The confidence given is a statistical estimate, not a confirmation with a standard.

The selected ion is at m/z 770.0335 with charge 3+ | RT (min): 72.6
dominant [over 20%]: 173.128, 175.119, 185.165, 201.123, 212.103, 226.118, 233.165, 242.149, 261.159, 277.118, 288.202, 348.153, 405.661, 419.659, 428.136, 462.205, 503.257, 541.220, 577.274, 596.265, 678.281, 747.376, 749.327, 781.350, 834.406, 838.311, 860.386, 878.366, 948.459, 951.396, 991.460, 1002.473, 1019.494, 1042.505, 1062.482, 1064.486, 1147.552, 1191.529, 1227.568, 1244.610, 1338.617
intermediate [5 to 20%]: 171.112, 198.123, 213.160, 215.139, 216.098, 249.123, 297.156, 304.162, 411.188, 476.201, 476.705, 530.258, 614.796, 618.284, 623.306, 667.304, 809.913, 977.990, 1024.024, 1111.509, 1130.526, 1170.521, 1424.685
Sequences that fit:
* C(pyrocam)HFIHC(cam)LLPQANSGLC(cam)ELR [70%]
Labelled peaks: 175.12 (y1); 288.20 (y2); 577.27 (y4); 747.38 (y6); 834.41 (y7); 948.46 (y8); 1019.49 (y9); 1147.55 (y10); 1244.61 (y11); 428.14 (b3); 541.22 (b4); 678.28 (b5); 838.31 (b6); 419.66 (b6(2+)); 951.40 (b7); 476.20 (b7(2+)); 1064.49 (b8); 781.35 (b13(2+)); 1002.47 (y9-NH3); 1130.53 (y10-NH3); 1227.57 (y11-NH3); 171.11 (int. GL); 198.12 (int. PQ-CO); 226.12 (int. PQ); 233.17 (int. FI-CO); 261.16 (int. FI); 297.16 (int. PQA); 476.71 (b7(2+) M+1)

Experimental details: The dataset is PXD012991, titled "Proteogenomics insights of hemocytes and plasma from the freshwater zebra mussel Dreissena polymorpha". The sample originates from Dreissena polymorpha. The peptides result from digestion with trypsin. The instrument was Q Exactive.